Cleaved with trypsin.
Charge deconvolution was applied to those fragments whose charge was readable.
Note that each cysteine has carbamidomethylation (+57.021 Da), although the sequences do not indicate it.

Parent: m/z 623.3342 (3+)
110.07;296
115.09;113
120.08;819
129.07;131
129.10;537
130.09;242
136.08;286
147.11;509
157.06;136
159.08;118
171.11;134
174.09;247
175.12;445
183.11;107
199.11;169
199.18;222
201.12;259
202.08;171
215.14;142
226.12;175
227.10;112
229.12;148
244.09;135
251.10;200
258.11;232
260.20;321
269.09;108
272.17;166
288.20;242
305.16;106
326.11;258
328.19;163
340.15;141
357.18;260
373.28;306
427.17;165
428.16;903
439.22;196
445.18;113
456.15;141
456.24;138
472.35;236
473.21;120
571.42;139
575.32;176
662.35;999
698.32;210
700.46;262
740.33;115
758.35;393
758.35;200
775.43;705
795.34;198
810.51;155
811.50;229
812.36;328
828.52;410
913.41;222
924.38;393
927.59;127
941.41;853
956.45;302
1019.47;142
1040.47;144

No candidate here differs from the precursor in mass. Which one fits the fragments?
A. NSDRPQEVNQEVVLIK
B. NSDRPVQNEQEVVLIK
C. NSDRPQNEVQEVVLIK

Candidate C, NSDRPQNEVQEVVLIK. b and y ions matched to peaks: 11 for A, 10 for B and 14 for C.

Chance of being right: 99%
Labelled peaks: {"y1-H2O": 129.10, "y1-NH3": 130.09, "y1": 147.11, "a2": 174.09, "b2": 202.08, "y2": 260.20, "int(EVV)": 328.19, "int(EVQ)": 357.18, "y3": 373.28, "int(VQEV)": 456.24, "y4": 472.35, "b4": 473.21, "y5": 571.42, "b6": 698.32, "y6": 700.46, "b7-NH3": 795.34, "y7-H2O": 810.51, "y7-NH3": 811.50, "b7": 812.36, "y7": 828.52, "a8": 913.41, "b8-NH3": 924.38, "y8": 927.59, "b8": 941.41, "b9": 1040.47}